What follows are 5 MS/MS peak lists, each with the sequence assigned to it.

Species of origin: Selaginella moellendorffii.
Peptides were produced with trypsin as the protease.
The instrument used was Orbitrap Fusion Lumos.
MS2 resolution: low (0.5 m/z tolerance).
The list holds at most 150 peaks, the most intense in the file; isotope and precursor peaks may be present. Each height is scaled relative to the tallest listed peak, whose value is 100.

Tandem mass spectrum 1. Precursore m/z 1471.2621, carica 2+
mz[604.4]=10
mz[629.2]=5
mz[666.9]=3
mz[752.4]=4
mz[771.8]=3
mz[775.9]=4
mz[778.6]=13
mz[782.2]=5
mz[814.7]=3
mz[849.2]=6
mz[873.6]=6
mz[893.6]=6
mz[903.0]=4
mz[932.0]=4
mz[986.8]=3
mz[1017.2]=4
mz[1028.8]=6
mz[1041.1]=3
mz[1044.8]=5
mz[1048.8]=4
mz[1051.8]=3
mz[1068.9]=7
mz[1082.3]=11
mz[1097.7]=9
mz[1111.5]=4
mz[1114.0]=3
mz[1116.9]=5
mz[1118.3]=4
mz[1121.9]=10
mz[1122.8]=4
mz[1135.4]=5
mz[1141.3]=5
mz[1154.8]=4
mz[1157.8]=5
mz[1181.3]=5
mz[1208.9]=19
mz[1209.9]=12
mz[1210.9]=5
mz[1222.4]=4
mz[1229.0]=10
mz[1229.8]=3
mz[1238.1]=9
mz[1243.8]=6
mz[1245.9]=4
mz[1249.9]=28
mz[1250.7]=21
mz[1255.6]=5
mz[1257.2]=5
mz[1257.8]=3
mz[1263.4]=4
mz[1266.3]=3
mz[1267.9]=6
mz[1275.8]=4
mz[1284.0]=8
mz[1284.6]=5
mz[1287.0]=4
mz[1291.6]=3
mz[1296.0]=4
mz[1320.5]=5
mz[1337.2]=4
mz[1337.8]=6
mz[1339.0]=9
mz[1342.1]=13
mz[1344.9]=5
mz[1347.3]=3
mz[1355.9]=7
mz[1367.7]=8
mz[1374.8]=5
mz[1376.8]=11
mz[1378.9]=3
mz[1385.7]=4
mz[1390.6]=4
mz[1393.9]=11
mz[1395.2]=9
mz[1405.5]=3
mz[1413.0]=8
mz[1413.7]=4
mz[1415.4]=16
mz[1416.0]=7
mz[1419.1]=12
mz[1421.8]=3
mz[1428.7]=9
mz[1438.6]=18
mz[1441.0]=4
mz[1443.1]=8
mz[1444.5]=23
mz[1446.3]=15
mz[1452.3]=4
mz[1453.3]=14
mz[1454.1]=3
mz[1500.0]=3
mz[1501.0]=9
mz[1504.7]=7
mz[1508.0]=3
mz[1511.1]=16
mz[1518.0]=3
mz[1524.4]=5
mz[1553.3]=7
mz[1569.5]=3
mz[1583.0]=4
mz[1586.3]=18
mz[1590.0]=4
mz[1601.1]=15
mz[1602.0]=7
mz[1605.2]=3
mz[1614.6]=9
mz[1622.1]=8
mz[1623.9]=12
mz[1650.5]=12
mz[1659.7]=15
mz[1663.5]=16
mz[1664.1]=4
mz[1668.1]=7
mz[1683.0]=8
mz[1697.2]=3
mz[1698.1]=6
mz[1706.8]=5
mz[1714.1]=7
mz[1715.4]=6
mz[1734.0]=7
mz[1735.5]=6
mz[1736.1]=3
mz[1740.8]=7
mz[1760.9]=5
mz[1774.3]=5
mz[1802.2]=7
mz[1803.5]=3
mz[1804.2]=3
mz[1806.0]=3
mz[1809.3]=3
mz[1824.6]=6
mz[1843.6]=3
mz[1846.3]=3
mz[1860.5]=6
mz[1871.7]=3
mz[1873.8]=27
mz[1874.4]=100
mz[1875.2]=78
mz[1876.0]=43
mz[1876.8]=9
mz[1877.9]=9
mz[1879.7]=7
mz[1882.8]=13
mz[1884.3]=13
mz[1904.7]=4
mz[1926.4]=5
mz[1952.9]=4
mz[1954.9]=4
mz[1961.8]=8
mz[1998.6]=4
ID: DLVLLLFETALLTSGFSLDDPNTFGSR - highly likely
Intensity explained: 14%
Measured neutral mass: 2940.510 Da
Assigned peaks:
y7	778.6
y8	893.6
y10	1121.9
y11	1208.9
y12	1355.9
y13	1413.0
y14	1500.0
y15	1601.1
y16	1714.1
b7	814.7
b9	1044.8
b11	1229.0
b12	1342.1
b13	1443.1
y12-H2O	1337.8
y12-NH3	1339.0
y15-H2O	1583.0
b10-H2O	1097.7
y10 iso1	1122.8
y11 iso1	1209.9
b11 iso1	1229.8
y15 iso1	1602.0

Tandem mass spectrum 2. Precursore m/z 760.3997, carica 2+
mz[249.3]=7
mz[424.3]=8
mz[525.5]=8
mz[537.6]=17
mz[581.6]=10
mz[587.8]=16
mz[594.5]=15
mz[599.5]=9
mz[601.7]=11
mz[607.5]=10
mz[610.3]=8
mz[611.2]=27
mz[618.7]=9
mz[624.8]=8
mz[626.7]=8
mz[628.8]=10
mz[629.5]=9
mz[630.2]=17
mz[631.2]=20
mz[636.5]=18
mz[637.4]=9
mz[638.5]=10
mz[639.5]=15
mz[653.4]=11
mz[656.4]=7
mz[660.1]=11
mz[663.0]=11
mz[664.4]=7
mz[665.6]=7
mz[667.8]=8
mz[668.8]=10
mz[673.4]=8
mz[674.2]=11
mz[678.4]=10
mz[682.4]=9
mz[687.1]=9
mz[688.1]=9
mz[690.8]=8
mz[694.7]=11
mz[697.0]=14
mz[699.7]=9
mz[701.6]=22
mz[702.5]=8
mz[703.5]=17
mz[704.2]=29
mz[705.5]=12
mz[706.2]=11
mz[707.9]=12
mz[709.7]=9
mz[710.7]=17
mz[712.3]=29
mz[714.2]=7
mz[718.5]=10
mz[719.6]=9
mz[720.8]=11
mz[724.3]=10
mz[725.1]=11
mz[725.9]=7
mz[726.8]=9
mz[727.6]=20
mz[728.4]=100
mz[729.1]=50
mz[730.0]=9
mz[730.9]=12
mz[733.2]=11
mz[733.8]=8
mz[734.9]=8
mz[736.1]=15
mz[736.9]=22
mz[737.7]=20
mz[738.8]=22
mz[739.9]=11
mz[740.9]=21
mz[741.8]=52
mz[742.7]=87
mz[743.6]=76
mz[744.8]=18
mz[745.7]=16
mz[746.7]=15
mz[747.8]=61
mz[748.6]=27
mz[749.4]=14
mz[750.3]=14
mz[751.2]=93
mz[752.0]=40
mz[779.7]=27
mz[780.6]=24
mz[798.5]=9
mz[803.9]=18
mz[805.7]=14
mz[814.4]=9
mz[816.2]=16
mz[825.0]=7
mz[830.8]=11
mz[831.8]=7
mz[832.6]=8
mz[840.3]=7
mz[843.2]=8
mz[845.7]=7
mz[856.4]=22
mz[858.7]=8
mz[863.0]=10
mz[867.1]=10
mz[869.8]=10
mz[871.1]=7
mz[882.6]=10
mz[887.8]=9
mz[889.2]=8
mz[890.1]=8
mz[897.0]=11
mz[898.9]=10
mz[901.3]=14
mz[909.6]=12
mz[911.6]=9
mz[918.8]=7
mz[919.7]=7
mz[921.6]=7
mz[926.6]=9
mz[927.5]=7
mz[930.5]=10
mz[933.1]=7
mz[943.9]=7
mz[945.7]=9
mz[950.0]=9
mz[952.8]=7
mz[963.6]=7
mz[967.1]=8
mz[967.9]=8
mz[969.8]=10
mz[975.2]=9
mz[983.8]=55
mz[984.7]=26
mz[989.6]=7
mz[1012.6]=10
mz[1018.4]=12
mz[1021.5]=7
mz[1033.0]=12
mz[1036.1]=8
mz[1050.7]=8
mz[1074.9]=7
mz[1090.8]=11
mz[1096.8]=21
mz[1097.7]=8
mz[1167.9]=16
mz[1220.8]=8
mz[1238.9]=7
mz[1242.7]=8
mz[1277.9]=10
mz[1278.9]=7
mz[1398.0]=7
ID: LPAAAIGDM[Oxidation]VM[Oxidation]ATVK - highly likely
Intensity explained: 15%
Source protein: 60S ribosomal protein L23 (SELMODRAFT_165708, D8QW43)
Residues: 52-66
Protein's organism: Selaginella moellendorffii
Measured neutral mass: 1518.785 Da
Assigned peaks:
y6	664.4
y8	926.6
y9	983.8
y10	1096.8
y11	1167.9
y12	1238.9
y14^2+	704.2
b5	424.3
b6	537.6
b7	594.5
b8	709.7
y12-H2O	1220.8
precursor-H2O^2+	751.2
y8 iso1	927.5
y9 iso1	984.7
y10 iso1	1097.7

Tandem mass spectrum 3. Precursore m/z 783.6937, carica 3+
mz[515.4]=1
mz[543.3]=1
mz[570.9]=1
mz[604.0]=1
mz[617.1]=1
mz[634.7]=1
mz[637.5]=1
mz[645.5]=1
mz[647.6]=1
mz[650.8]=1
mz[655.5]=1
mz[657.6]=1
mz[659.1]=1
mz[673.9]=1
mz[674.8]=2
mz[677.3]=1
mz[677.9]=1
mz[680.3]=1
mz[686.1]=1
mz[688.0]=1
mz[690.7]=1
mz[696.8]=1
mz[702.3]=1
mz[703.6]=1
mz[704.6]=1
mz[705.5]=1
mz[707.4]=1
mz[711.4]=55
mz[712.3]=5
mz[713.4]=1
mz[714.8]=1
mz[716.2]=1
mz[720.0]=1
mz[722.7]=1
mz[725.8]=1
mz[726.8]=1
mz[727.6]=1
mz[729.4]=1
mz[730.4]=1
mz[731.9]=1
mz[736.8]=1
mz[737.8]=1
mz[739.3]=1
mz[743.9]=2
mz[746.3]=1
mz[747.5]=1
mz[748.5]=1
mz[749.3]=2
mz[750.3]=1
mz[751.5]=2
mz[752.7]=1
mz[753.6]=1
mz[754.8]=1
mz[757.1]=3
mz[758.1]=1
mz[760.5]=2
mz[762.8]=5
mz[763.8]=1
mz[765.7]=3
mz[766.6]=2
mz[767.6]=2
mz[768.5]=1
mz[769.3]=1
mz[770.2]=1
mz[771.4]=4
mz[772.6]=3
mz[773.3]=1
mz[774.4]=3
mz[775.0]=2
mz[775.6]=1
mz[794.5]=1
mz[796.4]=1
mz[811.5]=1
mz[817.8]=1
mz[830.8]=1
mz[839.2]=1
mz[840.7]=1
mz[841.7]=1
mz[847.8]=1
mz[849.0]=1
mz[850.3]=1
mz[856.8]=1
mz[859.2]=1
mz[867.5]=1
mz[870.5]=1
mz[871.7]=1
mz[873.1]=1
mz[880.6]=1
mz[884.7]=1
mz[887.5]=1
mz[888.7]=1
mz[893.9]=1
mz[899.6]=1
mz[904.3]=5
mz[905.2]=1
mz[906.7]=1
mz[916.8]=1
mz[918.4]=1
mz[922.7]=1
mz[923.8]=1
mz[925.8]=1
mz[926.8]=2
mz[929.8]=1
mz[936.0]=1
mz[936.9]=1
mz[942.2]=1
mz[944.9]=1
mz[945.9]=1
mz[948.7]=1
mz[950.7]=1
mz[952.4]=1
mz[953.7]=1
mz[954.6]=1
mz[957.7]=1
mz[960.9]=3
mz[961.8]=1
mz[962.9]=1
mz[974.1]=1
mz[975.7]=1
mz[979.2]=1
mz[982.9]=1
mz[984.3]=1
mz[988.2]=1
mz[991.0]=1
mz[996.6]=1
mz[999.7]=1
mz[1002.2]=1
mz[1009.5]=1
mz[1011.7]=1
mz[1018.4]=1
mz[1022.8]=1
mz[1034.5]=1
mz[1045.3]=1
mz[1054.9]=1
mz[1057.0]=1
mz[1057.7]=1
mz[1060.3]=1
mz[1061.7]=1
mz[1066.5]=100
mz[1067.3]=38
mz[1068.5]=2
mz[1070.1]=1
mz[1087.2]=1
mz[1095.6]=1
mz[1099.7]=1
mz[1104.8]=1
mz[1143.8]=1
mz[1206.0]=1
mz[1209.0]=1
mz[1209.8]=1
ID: AM[Oxidation]PNIFM[Oxidation]FRPADGNETAGSYK - highly likely
Intensity explained: 49%
Measured neutral mass: 2348.059 Da
Assigned peaks:
y14^2+	757.1
y17^2+	960.9
y19^2+	1066.5
y19^3+	711.4

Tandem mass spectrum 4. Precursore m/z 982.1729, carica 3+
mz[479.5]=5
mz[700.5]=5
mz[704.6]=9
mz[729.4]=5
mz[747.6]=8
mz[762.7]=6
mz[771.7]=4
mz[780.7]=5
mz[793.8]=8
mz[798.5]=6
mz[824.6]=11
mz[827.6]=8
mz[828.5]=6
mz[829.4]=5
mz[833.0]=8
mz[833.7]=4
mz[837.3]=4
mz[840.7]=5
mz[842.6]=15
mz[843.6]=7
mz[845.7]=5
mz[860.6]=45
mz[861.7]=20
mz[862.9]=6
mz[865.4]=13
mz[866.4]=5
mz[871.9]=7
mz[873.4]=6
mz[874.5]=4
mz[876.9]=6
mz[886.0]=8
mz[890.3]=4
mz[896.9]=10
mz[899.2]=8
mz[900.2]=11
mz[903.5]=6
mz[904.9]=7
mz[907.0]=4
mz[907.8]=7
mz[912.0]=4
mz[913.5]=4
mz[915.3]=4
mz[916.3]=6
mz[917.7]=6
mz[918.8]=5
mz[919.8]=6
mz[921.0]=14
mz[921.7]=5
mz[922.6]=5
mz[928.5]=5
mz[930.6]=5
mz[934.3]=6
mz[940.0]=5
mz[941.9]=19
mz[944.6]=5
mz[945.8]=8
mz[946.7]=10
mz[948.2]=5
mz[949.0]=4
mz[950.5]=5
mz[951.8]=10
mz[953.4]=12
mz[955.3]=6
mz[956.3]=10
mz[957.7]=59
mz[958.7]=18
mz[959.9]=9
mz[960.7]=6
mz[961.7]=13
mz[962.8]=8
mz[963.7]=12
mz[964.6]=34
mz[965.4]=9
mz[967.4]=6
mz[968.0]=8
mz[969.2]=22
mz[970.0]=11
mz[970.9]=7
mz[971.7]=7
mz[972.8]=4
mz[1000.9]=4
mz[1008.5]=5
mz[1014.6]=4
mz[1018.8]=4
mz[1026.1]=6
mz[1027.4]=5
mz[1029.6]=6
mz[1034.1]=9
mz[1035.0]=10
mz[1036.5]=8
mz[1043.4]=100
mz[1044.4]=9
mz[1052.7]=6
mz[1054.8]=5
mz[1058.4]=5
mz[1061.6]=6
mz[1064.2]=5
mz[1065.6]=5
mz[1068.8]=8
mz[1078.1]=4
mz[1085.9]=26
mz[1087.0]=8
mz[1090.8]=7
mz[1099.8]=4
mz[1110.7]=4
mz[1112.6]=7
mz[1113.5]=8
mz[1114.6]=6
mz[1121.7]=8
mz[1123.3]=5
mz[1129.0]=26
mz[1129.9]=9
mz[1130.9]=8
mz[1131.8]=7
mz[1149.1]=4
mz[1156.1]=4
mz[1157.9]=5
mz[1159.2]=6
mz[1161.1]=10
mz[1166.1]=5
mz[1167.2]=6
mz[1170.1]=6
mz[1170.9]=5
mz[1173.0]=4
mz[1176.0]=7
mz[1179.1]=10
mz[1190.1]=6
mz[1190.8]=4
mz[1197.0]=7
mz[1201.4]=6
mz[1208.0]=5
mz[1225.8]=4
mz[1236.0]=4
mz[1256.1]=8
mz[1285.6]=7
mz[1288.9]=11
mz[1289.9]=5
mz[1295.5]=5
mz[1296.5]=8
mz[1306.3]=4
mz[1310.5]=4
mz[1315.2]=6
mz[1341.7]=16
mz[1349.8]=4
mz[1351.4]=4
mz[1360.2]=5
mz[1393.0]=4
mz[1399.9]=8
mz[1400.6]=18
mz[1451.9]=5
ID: AFADALDGVPM[Oxidation]ALAENSGLQPIDTLTAVK - highly likely
Intensity explained: 25%
Measured neutral mass: 2943.497 Da
Assigned peaks:
y7	747.6
y10	1085.9
y15^2+	793.8
y17^2+	886.0
b7	704.6
b13	1288.9
b28^2+	1399.9
y10-NH3	1068.8
b18-H2O^2+	865.4
b9-H2O or y8-H2O	842.6
y8 or b9	860.6
y9 or b10	957.7
y20^2+ or b21^2+	1043.4
y10 iso1	1087.0
b13 iso1	1289.9

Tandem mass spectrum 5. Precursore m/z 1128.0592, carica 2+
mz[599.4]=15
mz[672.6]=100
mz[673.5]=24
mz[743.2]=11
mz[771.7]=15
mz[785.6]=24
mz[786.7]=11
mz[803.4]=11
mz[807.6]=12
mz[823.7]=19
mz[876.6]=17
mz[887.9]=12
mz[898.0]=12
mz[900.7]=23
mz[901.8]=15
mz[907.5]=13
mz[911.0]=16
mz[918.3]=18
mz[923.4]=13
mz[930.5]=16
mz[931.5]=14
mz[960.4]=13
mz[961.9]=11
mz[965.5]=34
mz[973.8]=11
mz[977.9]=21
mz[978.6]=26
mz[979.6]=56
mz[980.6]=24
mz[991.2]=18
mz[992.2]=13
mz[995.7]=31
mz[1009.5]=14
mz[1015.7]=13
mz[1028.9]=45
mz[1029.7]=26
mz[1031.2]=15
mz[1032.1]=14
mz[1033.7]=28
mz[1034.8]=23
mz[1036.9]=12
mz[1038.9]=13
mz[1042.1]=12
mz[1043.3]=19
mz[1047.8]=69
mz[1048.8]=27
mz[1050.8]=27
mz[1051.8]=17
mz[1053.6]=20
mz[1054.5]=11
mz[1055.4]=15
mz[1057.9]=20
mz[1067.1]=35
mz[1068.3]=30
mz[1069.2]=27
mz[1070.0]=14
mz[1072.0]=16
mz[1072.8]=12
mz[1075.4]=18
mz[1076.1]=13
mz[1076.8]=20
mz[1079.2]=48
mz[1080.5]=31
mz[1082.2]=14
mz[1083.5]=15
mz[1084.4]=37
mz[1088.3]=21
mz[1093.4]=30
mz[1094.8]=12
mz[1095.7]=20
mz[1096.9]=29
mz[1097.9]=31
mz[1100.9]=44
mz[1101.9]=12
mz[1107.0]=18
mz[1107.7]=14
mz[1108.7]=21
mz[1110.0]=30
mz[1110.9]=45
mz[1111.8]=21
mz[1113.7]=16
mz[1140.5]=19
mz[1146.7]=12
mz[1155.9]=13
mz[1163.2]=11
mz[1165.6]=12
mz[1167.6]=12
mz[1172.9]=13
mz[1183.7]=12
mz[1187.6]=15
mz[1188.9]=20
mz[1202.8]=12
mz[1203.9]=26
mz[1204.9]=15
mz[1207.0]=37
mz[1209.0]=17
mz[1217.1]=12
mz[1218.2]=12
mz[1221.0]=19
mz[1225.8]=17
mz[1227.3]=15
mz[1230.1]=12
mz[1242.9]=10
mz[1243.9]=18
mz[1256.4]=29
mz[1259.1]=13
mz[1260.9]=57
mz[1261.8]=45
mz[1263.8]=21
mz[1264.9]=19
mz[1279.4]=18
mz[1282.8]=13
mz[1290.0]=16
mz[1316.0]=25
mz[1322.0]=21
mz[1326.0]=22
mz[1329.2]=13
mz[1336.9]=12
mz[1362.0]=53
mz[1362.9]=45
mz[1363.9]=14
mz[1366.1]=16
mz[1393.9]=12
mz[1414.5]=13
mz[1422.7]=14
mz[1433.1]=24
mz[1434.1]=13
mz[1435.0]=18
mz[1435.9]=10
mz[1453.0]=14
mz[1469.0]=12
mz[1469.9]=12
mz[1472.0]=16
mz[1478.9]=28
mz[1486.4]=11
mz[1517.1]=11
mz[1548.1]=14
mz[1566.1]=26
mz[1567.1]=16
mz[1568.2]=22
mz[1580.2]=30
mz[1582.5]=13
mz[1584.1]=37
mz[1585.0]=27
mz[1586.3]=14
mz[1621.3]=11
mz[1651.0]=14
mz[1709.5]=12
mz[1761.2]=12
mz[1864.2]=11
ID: VTM[Oxidation]LSSSTATGGVFDLPEDLAK - highly likely
Intensity explained: 23%
Measured neutral mass: 2254.104 Da
Assigned peaks:
y6	672.6
y7	785.6
y8	900.7
y9	1047.8
y11	1203.9
y12	1260.9
y13	1362.0
y14	1433.1
b8	823.7
b10	995.7
b16	1584.1
y12-H2O	1242.9
b9-H2O	876.6
y6 iso1	673.5
y7 iso1	786.7
y8 iso1	901.8
y9 iso1	1048.8
y11 iso1	1204.9
y12 iso1	1261.8
y13 iso1	1362.9
y14 iso1	1434.1
b16 iso1	1585.0